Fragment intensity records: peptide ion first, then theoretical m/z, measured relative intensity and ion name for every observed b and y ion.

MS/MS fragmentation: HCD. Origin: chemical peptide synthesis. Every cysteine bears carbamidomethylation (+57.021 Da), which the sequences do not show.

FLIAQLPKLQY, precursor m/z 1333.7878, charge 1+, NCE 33
261.160		1645 b2
310.140		429 y2
374.244		1780 b3
423.224		579 y3
445.281		1465 b4
551.319		684 y4
573.340		2939 b5
648.372		9999 y5
686.424		1982 b6
761.456		1451 y6
889.514		237 y7
960.551		385 y8
1024.655		1898 b9
1152.714		807 b10

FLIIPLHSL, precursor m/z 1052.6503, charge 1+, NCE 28
261.160		1157 b2
356.193		2539 y3
374.244		1755 b3
487.328		427 b4
566.330		9999 y5
584.381		425 b5
679.414		1210 y6
792.498		287 y7
834.524		1317 b7
921.556		707 b8

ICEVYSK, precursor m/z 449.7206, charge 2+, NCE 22
147.113		287 y1
234.145		481 y2
274.122		2688 b2
393.179		1438 y6++
397.208		867 y3
403.165		616 b3
496.277		960 y4
502.233		288 b4
625.319		7021 y5
665.296		113 b5
752.328		30 b6
785.350		9999 y6

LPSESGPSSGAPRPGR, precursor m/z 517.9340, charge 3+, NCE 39
175.119		1802 y1
211.144		882 b2
232.140		460 y2
329.193		1158 y3
491.265		2170 y10++
519.776		3454 y11++
563.292		5239 y12++
627.813		2768 y13++
671.329		9999 y14++
689.341		867 b15++
719.855		1767 y15++

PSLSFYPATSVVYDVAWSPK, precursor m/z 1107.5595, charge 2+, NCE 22
244.166		615 y2
298.176		298 b3
331.198		803 y3
385.208		615 b4
532.277		1297 b5
588.314		238 y5
695.340		6279 b6
760.393		464 y14++
792.393		259 b7
802.409		213 y7
841.925		315 y15++
863.430		318 b8
964.477		201 b9
965.473		625 y8
1015.517		584 y18++
1064.541		660 y9
1150.578		286 b11
1250.642		830 y11
1351.689		547 y12
1422.726		303 y13
1519.779		9999 y14
1527.737		186 b14
1682.842		1815 y15
1829.911		566 y16
1883.921		271 b17
1916.943		191 y17

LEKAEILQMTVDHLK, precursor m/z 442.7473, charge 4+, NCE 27
147.113		3061 y1
243.134		1732 b2
256.645		578 y4++
260.197		1603 y2
286.158		735 b5++
306.179		1147 y5++
342.700		1104 b6++
356.703		2549 y6++
362.199		1052 y9+++
371.229		590 b3
397.256		3039 y3
399.242		1251 b7++
422.223		1839 y7++
442.266		4016 b4
463.271		2588 b8++
486.253		723 y8++
512.283		6357 y4
542.795		1352 y9++
552.299		1544 y14+++
571.309		5566 b5
599.337		710 y10++
611.351		7319 y5
684.393		9398 b6
699.376		947 y12++
712.399		9999 y6
797.477		2217 b7
843.439		4689 y7
925.535		1305 b8
971.498		639 y8

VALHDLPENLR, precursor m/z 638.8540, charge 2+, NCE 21
171.113		876 b2
175.119		426 y1
284.197		695 b3
402.246		469 y3
421.256		2563 b4
497.259		9999 y8++
536.283		2514 b5
553.801		5927 y9++
589.320		1471 y10++
628.341		4895 y5
649.367		3672 b6
741.425		2046 y6
856.452		4550 y7
993.511		1787 y8

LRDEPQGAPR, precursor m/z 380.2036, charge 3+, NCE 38
136.589		265 y2++
175.119		3015 y1
257.635		197 b4++
270.192		972 b2
272.172		3073 y2
306.161		512 b5++
343.209		851 y3
385.219		4113 b3
400.230		9999 y4
513.260		404 y9++
514.262		7533 b4
528.289		1423 y5
611.315		585 b5

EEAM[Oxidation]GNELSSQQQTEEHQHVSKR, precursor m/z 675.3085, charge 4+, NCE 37
175.119		8446 y1
259.092		2685 b2
303.214		1638 y2
390.246		8832 y3
446.249		3872 y7++
489.314		5097 y4
510.770		2423 y8++
575.292		3071 y9++
625.815		9750 y10++
626.373		6284 y5
648.229		1649 b6
684.335		1261 y17+++
689.845		3601 y11++
753.874		4199 y12++
754.432		5312 y6
777.272		5283 b7
817.903		1631 y13++
861.419		5000 y14++
891.491		6176 y7
904.935		9999 y15++
1020.533		2705 y8
1149.576		3032 y9
1250.624		3230 y10
1378.682		1797 y11

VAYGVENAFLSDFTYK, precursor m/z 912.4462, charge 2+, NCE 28
147.113		1570 y1
171.113		2873 b2
310.176		2193 y2
334.176		1429 b3
391.198		7817 b4
411.224		2474 y3
490.266		2790 b5
558.292		2683 y4
619.309		1323 b6
667.817		227 y11++
673.319		2156 y5
733.352		915 b7
745.862		219 y13++
760.351		7660 y6
804.389		1882 b8
827.393		3818 y14++
862.912		481 y15++
873.435		7001 y7
951.457		569 b9
1020.504		9818 y8
1064.541		477 b10
1091.541		4338 y9
1205.584		6249 y10
1334.626		9999 y11
1433.695		1586 y12
1490.716		3803 y13
1653.780		793 y14

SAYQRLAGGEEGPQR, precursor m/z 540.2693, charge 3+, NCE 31
159.076		1683 b2
175.119		1310 y1
200.619		371 y3++
229.130		168 y4++
303.178		117 y2
400.230		813 y3
457.252		2956 y4
585.305		1047 y11++
586.294		1653 y5
606.299		618 b5
649.334		3342 y12++
715.337		226 y6
719.383		475 b6
730.866		9999 y13++
766.384		962 y14++
772.358		522 y7
790.421		624 b7
829.380		1638 y8
847.442		381 b8
900.417		595 y9
904.464		167 b9
1033.506		220 b10